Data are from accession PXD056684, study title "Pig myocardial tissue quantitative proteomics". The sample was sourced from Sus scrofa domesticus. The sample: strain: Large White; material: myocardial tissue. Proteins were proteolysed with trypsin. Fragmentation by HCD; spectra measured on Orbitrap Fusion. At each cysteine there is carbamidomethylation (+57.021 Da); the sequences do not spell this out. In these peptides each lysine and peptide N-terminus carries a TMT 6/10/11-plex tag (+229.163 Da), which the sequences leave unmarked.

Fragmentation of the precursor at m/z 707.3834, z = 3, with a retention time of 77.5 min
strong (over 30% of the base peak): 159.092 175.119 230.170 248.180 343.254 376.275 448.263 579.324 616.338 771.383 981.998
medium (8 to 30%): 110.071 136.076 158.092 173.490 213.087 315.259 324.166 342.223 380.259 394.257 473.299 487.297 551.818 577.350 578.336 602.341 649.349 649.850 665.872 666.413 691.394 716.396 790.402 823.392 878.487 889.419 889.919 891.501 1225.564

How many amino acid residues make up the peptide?
Residue count: 14.

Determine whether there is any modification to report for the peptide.
Nope.

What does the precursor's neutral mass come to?
2119.128 Da; that is (m/z − 1.00728) times 3.

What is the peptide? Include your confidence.
KAEWEEVTNTAVER
Est. probability: 99%
Lower-ranked matches: nothing close

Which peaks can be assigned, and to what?
- 175.119: y(1)
- 790.402: y(7)
- 394.257: b(3)++
- 487.297: b(4)++
- 551.818: b(5)++
- 616.338: b(6)++
- 665.872: b(7)++
- 716.396: b(8)++
- 158.092: y(1)-NH3
- 159.092: imm W
- 230.170: cleaved tag

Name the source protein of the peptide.
Titin (A0A480SN35), residues 10318 to 10331; the same sequence is also encoded elsewhere (other genes: 19).